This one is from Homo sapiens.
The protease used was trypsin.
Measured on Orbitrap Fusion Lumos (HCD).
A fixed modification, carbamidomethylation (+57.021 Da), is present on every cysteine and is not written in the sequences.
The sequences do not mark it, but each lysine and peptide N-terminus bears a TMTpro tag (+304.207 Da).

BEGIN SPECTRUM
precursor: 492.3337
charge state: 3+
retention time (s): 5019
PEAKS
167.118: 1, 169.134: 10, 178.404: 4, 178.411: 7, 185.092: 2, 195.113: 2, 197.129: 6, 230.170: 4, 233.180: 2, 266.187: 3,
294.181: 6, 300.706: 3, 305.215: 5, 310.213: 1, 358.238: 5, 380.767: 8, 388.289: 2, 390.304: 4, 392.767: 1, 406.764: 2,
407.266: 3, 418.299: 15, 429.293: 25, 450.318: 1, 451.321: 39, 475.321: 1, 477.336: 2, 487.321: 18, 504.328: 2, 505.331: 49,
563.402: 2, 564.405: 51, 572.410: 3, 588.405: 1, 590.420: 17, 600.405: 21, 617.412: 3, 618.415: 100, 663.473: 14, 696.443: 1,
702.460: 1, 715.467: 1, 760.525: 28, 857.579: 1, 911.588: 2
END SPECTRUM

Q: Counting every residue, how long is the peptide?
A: Residues: 8.

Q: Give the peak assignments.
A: y1 +K 451.321; y2 +L 564.405; y3 +V 663.473; y4 +P 760.525; y4++ 380.767; y5 +P 857.579; y5++ 429.293; b1 +I 418.299; b2 +S 505.331; b3 +L 618.415; b4 +P 715.467; b6 +PV 911.588; b2-H2O 487.321; b3-H2O 600.405; a1 390.304; a2 477.336; a3 590.420; PP-CO internal 167.118; PV-CO internal 169.134; PP internal 195.113; PV internal 197.129; PPV internal 294.181; PVL internal 310.213; LPPV internal 407.266; tag ion 305.215

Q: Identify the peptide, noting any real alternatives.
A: ISLPPVLK (confidence 0.99)

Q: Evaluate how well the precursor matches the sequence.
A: The calculated m/z equals 492.3333; accordingly, the error equals +0.9 ppm.

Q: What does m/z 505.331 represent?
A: The ion at m/z 505.331 is b2, corresponding to the first 2 residues (IS), charge 1+.